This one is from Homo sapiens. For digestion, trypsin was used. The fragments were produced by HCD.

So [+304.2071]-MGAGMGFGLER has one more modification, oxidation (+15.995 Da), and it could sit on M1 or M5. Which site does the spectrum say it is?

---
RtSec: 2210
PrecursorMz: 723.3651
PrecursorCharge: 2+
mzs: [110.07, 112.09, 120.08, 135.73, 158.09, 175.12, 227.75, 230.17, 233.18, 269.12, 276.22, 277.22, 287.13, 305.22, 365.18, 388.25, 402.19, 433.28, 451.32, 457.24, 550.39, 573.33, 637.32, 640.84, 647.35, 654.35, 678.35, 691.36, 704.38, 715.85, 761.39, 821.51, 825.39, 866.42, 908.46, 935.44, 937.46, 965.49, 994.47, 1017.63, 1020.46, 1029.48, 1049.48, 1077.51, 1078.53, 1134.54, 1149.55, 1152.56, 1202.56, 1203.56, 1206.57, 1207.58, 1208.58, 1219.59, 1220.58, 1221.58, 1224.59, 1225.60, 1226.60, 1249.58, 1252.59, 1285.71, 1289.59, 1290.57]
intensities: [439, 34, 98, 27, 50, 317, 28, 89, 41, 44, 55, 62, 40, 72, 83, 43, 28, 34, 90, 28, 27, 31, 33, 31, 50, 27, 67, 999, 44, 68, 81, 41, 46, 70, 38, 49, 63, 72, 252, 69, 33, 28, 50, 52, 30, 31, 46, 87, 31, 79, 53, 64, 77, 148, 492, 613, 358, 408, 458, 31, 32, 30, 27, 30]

ion(s): y8 at 866.42, y9 at 937.46 and y10 at 994.47 | fits: M1 | does not fit: M5. Position of the modification: M1. Written out: [+304.2071]-M[+15.9949]GAGMGFGLER.

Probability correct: 0.99
Fragment assignments: 175.12 y1, 678.35 y6, 866.42 y8, 937.46 y9, 994.47 y10, 637.32 b4, 825.39 b6, 1029.48 b8, 158.09 y1-NH3, 287.13 y2-NH3, 457.24 y4-NH3, 573.33 b4-CH4SO, 704.38 b5-CH4SO, 761.39 b6-CH4SO, 908.46 b7-CH4SO, 965.49 b8-CH4SO, 691.36 p-CH4SO²⁺, 112.09 imm(R-NH3), 120.08 imm(F), 305.22 intact tag